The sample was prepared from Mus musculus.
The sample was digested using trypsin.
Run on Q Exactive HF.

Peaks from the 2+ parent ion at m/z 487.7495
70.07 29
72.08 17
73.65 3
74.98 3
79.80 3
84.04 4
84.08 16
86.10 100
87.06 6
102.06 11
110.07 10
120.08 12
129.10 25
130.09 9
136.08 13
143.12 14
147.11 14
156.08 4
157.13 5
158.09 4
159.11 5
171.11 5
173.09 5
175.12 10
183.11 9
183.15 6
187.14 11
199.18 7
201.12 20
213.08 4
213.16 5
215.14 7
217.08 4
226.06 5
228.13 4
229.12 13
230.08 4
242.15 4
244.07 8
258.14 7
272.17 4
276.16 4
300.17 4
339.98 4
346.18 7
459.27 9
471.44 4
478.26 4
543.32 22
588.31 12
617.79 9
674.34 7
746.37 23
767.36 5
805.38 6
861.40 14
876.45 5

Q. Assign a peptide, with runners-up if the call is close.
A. LDGTEINGR, probability 99%

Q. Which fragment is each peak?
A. y1 at 175.12, y3 at 346.18, y4 at 459.27, y5 at 588.31, y7 at 746.37, y8 at 861.40, b2 at 229.12, y1-17 at 158.09, a2 at 201.12, a3 at 258.14, Imm-E-18 at 84.04, Imm-L/I at 86.10, Imm-N at 87.06, Imm-E at 102.06